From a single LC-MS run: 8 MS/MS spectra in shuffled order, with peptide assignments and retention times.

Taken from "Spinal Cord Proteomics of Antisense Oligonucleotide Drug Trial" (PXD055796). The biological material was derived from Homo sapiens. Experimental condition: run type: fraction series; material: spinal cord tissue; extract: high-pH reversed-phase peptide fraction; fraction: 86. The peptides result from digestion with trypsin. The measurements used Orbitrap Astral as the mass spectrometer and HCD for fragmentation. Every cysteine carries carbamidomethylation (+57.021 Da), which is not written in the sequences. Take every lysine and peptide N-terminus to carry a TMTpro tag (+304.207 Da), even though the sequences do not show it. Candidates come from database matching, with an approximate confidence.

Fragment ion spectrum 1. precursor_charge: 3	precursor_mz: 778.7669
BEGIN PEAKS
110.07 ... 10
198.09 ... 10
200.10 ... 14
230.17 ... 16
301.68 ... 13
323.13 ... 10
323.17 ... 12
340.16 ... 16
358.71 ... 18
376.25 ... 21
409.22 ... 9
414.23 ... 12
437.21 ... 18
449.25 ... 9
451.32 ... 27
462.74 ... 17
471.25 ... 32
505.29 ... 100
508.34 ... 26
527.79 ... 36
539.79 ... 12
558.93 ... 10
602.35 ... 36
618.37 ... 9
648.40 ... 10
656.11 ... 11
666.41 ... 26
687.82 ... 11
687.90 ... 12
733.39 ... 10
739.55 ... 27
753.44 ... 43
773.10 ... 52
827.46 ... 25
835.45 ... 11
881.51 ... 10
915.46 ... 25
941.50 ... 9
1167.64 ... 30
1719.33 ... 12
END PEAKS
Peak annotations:
y1 +K: 451.32
y2 +G: 508.34
y4 +GT: 666.41
y5 +S: 753.44
y6 +Q: 881.51
y9 +AQS: 1167.64
b1 +A: 376.25
b2 +E: 505.29
b3 +P: 602.35
b5 +PQ: 827.46
b6 +N: 941.50
y4-H2O: 648.40
y8-H2O++: 539.79
prec-NH3+++: 773.10
internal AQ: 200.10
internal PPQ: 323.17
internal PQN: 340.16
internal PPQN: 437.21
Peptide: AEPPQNLIAQSQSGTGK [99%]
tR = 5.7 min

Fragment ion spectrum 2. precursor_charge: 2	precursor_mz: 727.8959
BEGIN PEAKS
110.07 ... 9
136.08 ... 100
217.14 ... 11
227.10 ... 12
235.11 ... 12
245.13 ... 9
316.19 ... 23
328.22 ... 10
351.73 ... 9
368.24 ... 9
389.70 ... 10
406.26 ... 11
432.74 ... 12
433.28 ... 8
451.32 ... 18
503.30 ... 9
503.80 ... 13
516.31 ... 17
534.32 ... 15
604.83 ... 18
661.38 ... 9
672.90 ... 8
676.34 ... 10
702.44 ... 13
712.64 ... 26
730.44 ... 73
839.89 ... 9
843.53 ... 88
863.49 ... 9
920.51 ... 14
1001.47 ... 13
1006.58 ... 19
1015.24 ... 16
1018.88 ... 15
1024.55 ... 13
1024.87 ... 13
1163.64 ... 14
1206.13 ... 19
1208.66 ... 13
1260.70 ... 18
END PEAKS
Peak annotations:
b1 +Q: 433.28
b2 +T: 534.32
b4 +PV: 730.44
b5 +L: 843.53
b6 +Y: 1006.58
b8 +AM: 1208.66
b2-H2O: 516.31
a4: 702.44
internal ML-CO: 217.14
internal YA: 235.11
internal ML: 245.13
imm. Y: 136.08
Peptide: QTPVLYAMLD [99%]
tR = 13.6 min

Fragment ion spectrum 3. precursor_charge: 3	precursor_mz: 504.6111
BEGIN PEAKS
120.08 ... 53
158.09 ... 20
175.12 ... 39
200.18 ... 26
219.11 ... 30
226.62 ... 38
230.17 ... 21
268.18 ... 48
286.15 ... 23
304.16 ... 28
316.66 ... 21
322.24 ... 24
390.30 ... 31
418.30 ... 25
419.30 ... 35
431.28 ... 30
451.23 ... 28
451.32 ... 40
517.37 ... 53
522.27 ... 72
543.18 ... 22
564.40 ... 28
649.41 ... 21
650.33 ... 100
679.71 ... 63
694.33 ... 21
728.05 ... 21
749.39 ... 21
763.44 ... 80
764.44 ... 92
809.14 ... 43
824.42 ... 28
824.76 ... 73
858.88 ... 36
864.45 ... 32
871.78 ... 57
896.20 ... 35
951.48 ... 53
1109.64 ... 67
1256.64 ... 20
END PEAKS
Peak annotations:
y1 +R: 175.12
y2 +E: 304.16
y3 +F: 451.23
y4 +A: 522.27
y5 +Q: 650.33
y6 +V: 749.39
b1 +L: 418.30
b2 +V: 517.37
b4 +MD: 763.44
y1-NH3: 158.09
y2-H2O: 286.15
y5-H2O++: 316.66
a1: 390.30
imm. F: 120.08
Peptide: LVMDVQAFER [99%]
tR = 10.3 min

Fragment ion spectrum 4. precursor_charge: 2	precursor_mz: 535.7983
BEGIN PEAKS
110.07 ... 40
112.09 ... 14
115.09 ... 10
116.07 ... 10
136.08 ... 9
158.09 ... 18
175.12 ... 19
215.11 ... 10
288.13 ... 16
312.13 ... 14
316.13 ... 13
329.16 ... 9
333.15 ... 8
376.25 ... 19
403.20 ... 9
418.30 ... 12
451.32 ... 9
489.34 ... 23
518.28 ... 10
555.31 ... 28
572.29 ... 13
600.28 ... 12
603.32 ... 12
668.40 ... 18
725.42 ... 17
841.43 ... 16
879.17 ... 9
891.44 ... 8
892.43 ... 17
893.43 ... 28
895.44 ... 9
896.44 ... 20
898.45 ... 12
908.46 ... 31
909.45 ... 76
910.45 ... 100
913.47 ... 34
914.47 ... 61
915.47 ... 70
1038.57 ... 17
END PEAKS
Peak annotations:
y1 +R: 175.12
y4 +GNG: 403.20
y6 +SL: 603.32
b2 +YS: 555.31
b3 +L: 668.40
b4 +G: 725.42
y1-NH3: 158.09
y2-NH3: 215.11
y3-NH3: 329.16
imm. R-NH3: 112.09
imm. Y: 136.08
Peptide: YSLGNGR [98%]
tR = 1.9 min

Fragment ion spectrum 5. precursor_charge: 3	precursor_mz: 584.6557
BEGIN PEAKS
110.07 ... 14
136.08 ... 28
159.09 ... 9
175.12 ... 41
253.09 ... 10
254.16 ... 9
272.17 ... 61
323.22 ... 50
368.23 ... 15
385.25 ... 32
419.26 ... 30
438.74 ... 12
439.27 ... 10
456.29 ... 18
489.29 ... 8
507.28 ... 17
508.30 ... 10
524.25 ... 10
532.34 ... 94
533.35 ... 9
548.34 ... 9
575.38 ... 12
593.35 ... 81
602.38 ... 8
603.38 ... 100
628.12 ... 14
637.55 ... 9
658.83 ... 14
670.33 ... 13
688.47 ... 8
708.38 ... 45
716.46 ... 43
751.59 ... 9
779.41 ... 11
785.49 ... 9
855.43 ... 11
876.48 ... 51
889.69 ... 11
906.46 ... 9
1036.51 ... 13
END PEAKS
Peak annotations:
y1 +R: 175.12
y3 +PL: 385.25
y4 +A: 456.29
y5 +H: 593.35
y6 +N(+0.98): 708.38
y7 +A: 779.41
y8 +P: 876.48
y8++: 438.74
y9 +C: 1036.51
b1 +N: 419.26
b2 +L: 532.34
b3 +A: 603.38
b4 +L: 716.46
y3-NH3: 368.23
y4-NH3: 439.27
y12-NH3++: 658.83
a3: 575.38
a4: 688.47
internal N(+0.98)H: 253.09
imm. H: 110.07
Peptide: NLALCPAN(+0.98)HAPLR [99%]
tR = 4.7 min

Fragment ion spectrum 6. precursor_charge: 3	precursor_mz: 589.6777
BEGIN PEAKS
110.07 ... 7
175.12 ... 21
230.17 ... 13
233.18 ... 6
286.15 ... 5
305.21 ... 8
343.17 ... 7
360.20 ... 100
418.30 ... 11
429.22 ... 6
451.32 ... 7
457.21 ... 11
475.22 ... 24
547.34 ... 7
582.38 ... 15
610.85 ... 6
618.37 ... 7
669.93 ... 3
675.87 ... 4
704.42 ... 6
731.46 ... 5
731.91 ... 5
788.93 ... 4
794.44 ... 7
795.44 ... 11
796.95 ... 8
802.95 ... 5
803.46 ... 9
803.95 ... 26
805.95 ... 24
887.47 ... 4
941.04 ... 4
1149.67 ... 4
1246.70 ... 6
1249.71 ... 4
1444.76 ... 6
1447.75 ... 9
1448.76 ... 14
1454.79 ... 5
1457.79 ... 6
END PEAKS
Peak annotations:
y1 +R: 175.12
y4 +GGA: 360.20
y5 +N(+0.98): 475.22
y8 +LKE: 1149.67
y9++ +A: 610.85
b1 +L: 418.30
b2 +E: 547.34
b3 +A: 618.37
b4 +L: 731.46
b5++ +K: 582.38
b7++ +EN(+0.98): 704.42
b10++ +GGA: 796.95
y3-NH3: 286.15
y4-NH3: 343.17
intact tag: 305.21
Peptide: LEALKEN(+0.98)GGAR [99%]
tR = 4.5 min

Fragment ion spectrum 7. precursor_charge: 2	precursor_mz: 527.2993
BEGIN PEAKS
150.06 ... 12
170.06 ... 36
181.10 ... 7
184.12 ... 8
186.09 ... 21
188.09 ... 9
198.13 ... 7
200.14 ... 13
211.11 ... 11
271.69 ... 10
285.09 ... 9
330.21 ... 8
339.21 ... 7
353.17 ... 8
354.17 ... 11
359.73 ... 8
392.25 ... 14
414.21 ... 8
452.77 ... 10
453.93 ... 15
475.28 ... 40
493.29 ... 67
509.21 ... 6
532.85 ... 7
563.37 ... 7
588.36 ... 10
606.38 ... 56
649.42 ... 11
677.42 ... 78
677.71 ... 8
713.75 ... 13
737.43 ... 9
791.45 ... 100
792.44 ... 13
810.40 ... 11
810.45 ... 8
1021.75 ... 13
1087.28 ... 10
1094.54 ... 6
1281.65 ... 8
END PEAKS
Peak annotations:
y1 +M: 150.06
b1 +S: 392.25
b2 +T: 493.29
b3 +I: 606.38
b4 +A: 677.42
b5 +N: 791.45
b2-H2O: 475.28
b3-H2O: 588.36
a4: 649.42
internal AN: 186.09
Peptide: STIANLM [99%]
tR = 9.1 min

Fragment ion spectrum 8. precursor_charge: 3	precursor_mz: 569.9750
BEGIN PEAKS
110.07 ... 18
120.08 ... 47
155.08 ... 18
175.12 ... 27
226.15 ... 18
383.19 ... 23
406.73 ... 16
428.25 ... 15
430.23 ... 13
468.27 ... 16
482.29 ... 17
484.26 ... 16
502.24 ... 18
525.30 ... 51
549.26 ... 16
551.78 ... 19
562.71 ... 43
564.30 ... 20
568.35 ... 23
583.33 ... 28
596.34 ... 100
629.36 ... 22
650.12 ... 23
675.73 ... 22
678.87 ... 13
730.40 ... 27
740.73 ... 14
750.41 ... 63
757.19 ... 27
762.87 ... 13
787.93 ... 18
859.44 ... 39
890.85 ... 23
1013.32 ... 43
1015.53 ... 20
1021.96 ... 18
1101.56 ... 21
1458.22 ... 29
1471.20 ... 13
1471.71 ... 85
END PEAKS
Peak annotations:
y1 +R: 175.12
y4 +GLH: 482.29
y5 +T: 583.33
y6 +F: 730.40
y7 +E: 859.44
y7++: 430.23
y9 +GV: 1015.53
b1 +Y: 468.27
b2 +G: 525.30
b3 +A: 596.34
b5 +PG: 750.41
prec-NH3+++: 564.30
internal PG: 155.08
internal PGVE: 383.19
imm. H: 110.07
imm. F: 120.08
Peptide: YGAPGVEFTGLHR [99%]
tR = 5.5 min